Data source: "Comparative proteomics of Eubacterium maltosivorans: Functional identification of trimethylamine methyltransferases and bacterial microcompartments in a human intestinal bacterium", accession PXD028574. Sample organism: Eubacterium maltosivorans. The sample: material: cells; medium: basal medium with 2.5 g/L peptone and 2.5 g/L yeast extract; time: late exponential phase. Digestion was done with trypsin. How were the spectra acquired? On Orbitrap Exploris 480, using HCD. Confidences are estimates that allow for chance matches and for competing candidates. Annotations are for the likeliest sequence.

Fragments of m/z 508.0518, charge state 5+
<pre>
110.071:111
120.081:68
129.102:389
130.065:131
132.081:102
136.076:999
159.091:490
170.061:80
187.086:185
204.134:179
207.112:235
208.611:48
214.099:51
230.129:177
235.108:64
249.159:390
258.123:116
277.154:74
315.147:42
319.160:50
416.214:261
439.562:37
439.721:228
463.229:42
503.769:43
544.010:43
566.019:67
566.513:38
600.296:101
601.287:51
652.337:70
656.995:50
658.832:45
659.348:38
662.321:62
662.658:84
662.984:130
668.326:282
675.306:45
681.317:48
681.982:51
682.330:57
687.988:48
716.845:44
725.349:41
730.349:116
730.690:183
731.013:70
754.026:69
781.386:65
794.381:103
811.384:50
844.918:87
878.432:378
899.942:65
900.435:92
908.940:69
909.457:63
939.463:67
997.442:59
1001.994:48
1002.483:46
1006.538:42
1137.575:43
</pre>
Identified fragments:
ion	m/z
y2 +GK	204.13
y3 +D	319.16
y4 +P	416.21
y4^2	208.61
y6 +VH	652.34
y7 +E	781.39
y8 +P	878.43
y8^2	439.72
y9 +K	1006.54
y9^2	503.77
y11^2 +YF	658.83
y11^3	439.56
y14^2 +EKD	844.92
y15^2 +Q	908.94
y16^2 +W	1001.99
y16^3	668.33
y17^3 +W	730.35
y18^3 +A	754.03
b2 +IY	277.15
y1-H2O	129.10
y15-H2O^2	899.94
y15-NH3^2	900.44
a2	249.16
int. YA-CO	207.11
int. AW-CO	230.13
int. YA	235.11
int. AW	258.12
int. WQ	315.15
int. PEVH	463.23
int. PEVHPD	675.31
immonium H	110.07
immonium F	120.08
immonium Y	136.08
immonium W	159.09
y17^3 isotope	730.69
Leading candidate: IYAWWQEKDYFKPEVHPDGK
Probability: 99%
Alternatives: nothing close
Chemical formula: C122H166N28O32
Monoisotopic mass: 2535.2223 Da
Bonds covered: 13 of 19
From protein: Valine--tRNA ligase (valS, A0A4P9C404)
Protein positions: 18-37
Species: Eubacterium maltosivorans